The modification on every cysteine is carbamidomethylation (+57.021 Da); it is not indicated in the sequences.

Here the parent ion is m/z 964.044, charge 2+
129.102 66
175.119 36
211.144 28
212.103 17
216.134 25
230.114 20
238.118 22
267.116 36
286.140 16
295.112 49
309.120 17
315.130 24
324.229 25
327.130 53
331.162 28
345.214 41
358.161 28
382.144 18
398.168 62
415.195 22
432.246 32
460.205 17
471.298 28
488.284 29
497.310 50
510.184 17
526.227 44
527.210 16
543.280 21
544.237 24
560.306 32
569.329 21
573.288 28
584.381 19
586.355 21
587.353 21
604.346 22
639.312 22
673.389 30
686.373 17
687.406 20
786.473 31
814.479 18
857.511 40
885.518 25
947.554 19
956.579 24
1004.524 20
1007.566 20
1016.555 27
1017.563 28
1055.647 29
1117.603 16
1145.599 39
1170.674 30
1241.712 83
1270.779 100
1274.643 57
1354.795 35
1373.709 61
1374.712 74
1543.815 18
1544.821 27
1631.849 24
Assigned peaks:
345.214 y3 +PTK
432.246 y4 +S
560.306 y5 +Q
673.389 y6 +L
786.473 y7 +L
857.511 y8 +A
956.579 y9 +V
1055.647 y10 +V
1170.674 y11 +D
1241.712 y12 +A
1354.795 y13 +I
216.134 b2 +SK
331.162 b3 +N(+0.98)
460.205 b4 +E
573.288 b5 +L
686.373 b6 +I
129.102 y1-H2O
543.280 y5-NH3
286.140 internal ADV
358.161 internal N(+0.98)EL
Best match: SKN(+0.98)ELIADVVALLQSPTK [90%]
PTMs: deamidation on N3 | Formula: C85H147N21O29 | Backbone bonds with an ion: 14 of 17 | Measured neutral mass: 1926.073 Da | Residues whose order the peaks leave open: S1-K2, P16-K18

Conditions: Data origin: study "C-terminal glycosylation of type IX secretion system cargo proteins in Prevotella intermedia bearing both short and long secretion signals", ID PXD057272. Source species: Prevotella intermedia ATCC 25611 = DSM 20706. Sample details: strain: ATCC 25611; medium: brain-heart infusion and tryptic soy broth with hemin, vitamin K and cysteine; time: 24 h growth. Digested with trypsin. Acquisition was done on Orbitrap Fusion Lumos.